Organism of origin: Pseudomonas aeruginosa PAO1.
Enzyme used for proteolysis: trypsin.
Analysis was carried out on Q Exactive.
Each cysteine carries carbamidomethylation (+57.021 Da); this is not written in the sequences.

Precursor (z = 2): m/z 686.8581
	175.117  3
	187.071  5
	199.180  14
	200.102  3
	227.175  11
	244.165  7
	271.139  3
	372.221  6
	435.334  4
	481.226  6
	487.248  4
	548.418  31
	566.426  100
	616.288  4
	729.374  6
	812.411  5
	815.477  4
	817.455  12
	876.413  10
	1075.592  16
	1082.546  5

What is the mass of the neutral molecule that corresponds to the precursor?
(m/z − 1.00728) × 2 = 1371.702 Da.

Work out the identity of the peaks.
y4 at 372.22; y5 +D at 487.25; y6 +E at 616.29; y7 +L at 729.37; y8 +M(ox) at 876.41; b2 +LL at 227.18; y8-CH4SO at 812.41; y11-CH4SO at 1082.55; a2 at 199.18; NGV internal at 271.14

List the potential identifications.
LLNGVM(ox)LEDGPAK [99%]